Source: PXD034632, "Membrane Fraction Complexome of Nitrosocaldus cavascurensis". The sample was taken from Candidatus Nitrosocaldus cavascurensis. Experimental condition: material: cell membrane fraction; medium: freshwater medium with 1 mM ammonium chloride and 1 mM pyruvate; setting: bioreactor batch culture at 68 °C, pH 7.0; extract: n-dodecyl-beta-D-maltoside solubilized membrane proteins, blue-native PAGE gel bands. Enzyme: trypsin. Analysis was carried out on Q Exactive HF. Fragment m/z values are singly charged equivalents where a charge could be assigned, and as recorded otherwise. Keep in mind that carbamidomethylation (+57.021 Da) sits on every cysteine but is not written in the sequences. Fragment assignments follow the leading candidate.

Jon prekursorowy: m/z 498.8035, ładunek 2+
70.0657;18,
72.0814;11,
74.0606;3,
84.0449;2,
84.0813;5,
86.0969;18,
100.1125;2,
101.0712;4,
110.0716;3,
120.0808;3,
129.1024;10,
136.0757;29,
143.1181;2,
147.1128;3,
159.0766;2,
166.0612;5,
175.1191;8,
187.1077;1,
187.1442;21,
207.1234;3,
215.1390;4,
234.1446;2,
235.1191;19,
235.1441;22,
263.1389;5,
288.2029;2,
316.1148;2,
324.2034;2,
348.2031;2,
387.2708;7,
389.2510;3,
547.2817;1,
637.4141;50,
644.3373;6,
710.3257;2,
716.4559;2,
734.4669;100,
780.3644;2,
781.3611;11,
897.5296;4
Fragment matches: y1 175.1191 | y2 288.2029 | y3 387.2708 | y5 637.4141 | y6 734.4669 | y7 897.5296 | b2 263.1389 | a2 235.1441 | internal PH-CO 207.1234 | internal PH 235.1191 | internal PHI 348.2031 | imm. P 70.0657 | imm. V 72.0814 | imm. L/I 86.0969 | imm. H 110.0716 | imm. Y 136.0757
Sequence: VYPHIVLR - near certain, 99%
PTMs: none
Molecular formula: C48H77N13O10
Monoisotopic mass: 995.5916 Da
Mass error: +0.8 ppm
Intensity explained: 75%
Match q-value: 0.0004
Organism: Candidatus Nitrosocaldus
Neutral mass: 995.592 Da
Stretches of unproven order: H4-I5